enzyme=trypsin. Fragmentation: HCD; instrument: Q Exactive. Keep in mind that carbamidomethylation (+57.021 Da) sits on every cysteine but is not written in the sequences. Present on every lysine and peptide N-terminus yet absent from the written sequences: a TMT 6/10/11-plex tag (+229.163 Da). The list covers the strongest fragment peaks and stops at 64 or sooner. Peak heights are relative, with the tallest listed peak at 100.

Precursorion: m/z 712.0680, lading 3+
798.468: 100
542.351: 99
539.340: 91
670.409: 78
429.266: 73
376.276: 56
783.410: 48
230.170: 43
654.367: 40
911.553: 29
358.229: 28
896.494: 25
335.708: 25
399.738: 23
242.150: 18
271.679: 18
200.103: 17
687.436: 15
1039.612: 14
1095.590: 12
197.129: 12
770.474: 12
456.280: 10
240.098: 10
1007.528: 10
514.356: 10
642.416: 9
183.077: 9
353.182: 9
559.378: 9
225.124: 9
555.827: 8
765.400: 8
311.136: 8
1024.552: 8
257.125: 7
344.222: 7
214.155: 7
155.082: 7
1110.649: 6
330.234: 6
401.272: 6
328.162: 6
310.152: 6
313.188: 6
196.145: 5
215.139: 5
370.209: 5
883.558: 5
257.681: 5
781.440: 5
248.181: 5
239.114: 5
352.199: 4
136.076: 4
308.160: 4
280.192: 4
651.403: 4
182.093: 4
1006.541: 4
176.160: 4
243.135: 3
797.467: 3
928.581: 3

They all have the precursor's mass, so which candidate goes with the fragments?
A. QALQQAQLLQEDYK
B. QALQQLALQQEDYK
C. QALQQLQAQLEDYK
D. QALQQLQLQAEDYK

It is C, QALQQLQAQLEDYK. Matching the b and y ions to the spectrum gives 11 for A, 10 for B, 15 for C and 12 for D.

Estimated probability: 99%
Ion assignments: 136.08 imm(Y) | 200.10 internal QA | 214.16 internal LQ-CO | 215.14 internal LE-CO | 225.12 internal LE-H2O | 230.17 intact tag | 242.15 internal LQ | 243.14 internal LE | 257.13 internal QQ | 313.19 internal ALQ | 328.16 internal QAQ | 330.23 a_1 | 358.23 b_1 | 370.21 internal LQQ | 376.28 y_1 | 401.27 a_2 | 429.27 b_2 | 514.36 a_3 | 539.34 y_2 | 542.35 b_3 | 642.42 a_4 | 654.37 y_3 | 670.41 b_4 | 765.40 y_4-H2O | 770.47 a_5 | 781.44 b_5-NH3 | 783.41 y_4 | 798.47 b_5 | 883.56 a_6 | 896.49 y_5 | 911.55 b_6 | 1006.54 y_6-H2O | 1007.53 y_6-NH3 | 1024.55 y_6 | 1039.61 b_7 | 1095.59 y_7 | 1110.65 b_8